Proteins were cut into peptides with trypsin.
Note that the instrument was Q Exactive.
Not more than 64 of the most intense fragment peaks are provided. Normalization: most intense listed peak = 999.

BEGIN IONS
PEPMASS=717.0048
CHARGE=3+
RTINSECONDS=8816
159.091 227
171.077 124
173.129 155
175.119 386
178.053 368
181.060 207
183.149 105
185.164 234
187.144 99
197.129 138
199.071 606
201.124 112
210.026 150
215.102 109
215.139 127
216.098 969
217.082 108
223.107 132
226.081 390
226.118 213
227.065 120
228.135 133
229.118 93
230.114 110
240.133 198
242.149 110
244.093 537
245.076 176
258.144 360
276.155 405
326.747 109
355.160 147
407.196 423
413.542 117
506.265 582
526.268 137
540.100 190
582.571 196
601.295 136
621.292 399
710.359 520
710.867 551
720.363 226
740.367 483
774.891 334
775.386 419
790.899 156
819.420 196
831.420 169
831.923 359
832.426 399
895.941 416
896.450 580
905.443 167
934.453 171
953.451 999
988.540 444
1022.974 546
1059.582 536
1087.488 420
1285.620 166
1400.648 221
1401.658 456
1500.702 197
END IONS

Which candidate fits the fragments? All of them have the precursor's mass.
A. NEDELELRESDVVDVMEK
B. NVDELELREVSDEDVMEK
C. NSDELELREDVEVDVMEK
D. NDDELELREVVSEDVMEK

It's A: NEDELELRESDVVDVMEK. Count the b and y ions that match: 13 for A, 4 for B, 5 for C and 4 for D.

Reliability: 99%
Fragment ions:
953.451 → y16(2+)
216.098 → a2
506.265 → y4
896.450 → y15(2+)+i
244.093 → b2
710.359 → y12(2+)
407.196 → y3
775.386 → y13(2+)+i
895.941 → y15(2+)
276.155 → y2
621.292 → y5
226.081 → b2-H2O
258.144 → y2-H2O
774.891 → y13(2+)
720.363 → y6
819.420 → y7
934.453 → y8
831.420 → y14(2+)
227.065 → b2-NH3